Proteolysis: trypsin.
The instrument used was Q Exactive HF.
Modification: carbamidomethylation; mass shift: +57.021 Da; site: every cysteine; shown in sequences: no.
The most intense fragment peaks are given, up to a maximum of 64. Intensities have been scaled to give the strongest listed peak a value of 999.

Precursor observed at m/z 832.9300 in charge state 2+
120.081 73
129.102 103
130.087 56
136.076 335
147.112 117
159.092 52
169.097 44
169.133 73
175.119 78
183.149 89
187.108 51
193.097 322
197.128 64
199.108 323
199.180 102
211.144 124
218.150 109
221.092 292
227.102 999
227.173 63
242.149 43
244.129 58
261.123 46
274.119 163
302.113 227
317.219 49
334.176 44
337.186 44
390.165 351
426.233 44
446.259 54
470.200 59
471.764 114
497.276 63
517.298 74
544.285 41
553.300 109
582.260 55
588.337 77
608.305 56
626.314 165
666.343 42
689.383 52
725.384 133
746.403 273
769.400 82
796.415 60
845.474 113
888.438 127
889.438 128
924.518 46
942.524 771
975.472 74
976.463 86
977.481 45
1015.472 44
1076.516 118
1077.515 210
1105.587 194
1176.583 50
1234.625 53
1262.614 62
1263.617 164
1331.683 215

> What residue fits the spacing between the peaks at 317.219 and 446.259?
That is a gap of 129.040, so it matches glutamate (E) (residue mass 129.043).

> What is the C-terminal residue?
Lysine, K.

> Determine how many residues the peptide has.
Residue count: 16.

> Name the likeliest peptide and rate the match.
1. GYIPEYPVGTAAEVAK - 0.99

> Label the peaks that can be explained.
m/z 227.102: internal-PE
m/z 942.524: y10
m/z 390.165: internal-PEY
m/z 136.076: Imm-Y
m/z 199.108: internal-PE-CO
m/z 193.097: a2
m/z 221.092: b2
m/z 746.403: y8
m/z 1331.683: y13
m/z 1077.515: b10
m/z 1105.587: y11
m/z 211.144: internal-IP
m/z 147.112: y1
m/z 471.764: y10++
m/z 845.474: y9
m/z 218.150: y2
m/z 553.300: y11++
m/z 129.102: y1-H2O
m/z 183.149: internal-IP-CO
m/z 588.337: y6
m/z 517.298: y5
m/z 169.133: internal-PV-CO
m/z 197.128: internal-PV
m/z 244.129: internal-TAA
m/z 130.087: y1-NH3
m/z 446.259: y4
m/z 1234.625: y12
m/z 689.383: y7
m/z 317.219: y3
m/z 924.518: y10-H2O
m/z 261.123: internal-YP
m/z 426.233: internal-PVGTA
m/z 334.176: b3
m/z 666.343: y13++
m/z 544.285: y11-H2O++